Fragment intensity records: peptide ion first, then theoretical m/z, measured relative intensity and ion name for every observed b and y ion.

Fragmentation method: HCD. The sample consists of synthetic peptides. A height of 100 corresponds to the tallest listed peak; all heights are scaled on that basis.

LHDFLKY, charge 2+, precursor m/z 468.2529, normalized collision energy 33
182.081 100 y1
251.150 79 b2
310.176 41 y2
366.177 44 b3
411.711 47 y6^2
423.260 5 y3
513.246 67 b4
570.329 9 y4
626.330 24 b5
685.356 14 y5
822.414 10 y6

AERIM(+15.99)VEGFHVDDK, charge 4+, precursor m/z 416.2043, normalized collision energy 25
147.113 25 y1
179.098 5 b3^2
201.087 8 b2
235.640 2 b4^2
262.140 66 y2
307.151 13 y5^2
309.157 19 b5^2
349.170 3 y9^3
357.188 11 b3
358.692 2 b6^2
377.167 9 y3
380.685 3 y6^2
396.194 3 b10^3
409.196 23 y7^2
423.213 1 b7^2
435.876 1 y11^3
470.272 14 b4
473.717 18 y8^2
476.235 19 y4
487.910 65 y12^3
523.251 20 y9^2
525.258 17 b9^2
530.924 100 y13^3
596.769 4 y10^2
613.294 11 y5
617.308 16 b5
653.311 2 y11^2
716.376 5 b6
760.362 2 y6
817.384 12 y7
902.440 2 b8
946.427 5 y8

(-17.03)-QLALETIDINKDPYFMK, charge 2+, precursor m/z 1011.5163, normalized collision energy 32
147.113 13 y1
278.153 23 y2
296.160 14 b3
409.245 39 b4
425.222 22 y3
538.287 21 b5
578.297 2 y9^2
588.285 5 y4
635.810 4 y10^2
639.335 19 b6
685.338 100 y5
692.352 4 y11^2
717.877 3 b13^2
742.876 7 y12^2
752.419 2 b7
800.365 16 y6
807.398 4 y13^2
863.940 5 y14^2
867.446 2 b8
899.458 2 y15^2
928.460 8 y7
980.530 2 b9
1042.503 20 y8
1155.587 12 y9
1270.614 30 y10
1337.695 28 b12
1383.698 12 y11
1484.745 15 y12
1597.811 5 b14
1613.788 7 y13

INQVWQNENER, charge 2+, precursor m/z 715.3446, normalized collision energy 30
175.119 4 y1
228.134 18 b2
304.162 3 y2
356.193 38 b3
418.204 6 y3
455.261 10 b4
488.218 2 y7^2
547.247 5 y4
601.781 2 y9^2
641.341 1 b5
661.290 19 y5
789.349 29 y6
975.428 100 y7
1074.496 33 y8
1202.555 13 y9
1316.598 3 y10

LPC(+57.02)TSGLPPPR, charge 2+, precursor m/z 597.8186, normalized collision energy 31
175.119 10 y1
211.144 9 b2
272.172 5 y2
369.224 13 y3
371.175 11 b3
466.277 100 y4
492.750 3 y9^2
541.277 94 y10^2
579.361 7 y5
616.276 14 b6
636.383 24 y6
723.415 37 y7
729.360 10 b7
824.462 52 y8
984.493 56 y9
1081.546 9 y10

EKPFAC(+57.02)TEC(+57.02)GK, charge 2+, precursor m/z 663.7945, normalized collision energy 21
204.134 3 y2
258.145 8 b2
297.631 1 y5^2
364.165 5 y3
493.208 1 y4
502.266 3 b4
535.226 89 y9^2
573.303 3 b5
594.255 3 y5
599.273 11 y10^2
754.286 7 y6
825.323 8 y7
963.424 2 b8
972.391 5 y8
1069.444 100 y9

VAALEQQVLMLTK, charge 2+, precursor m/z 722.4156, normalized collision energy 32
147.113 13 y1
171.113 82 b2
242.150 100 b3
248.160 35 y2
355.234 10 b4
361.245 28 y3
480.781 2 y8^2
484.277 5 b5
492.285 47 y4
545.302 1 y9^2
601.844 3 y10^2
605.369 40 y5
612.335 4 b6
637.363 1 y11^2
704.438 29 y6
740.394 8 b7
832.496 30 y7
839.462 5 b8
952.546 3 b9
960.555 45 y8
1083.587 2 b10
1089.597 72 y9
1202.681 26 y10
1273.718 24 y11
1344.755 6 y12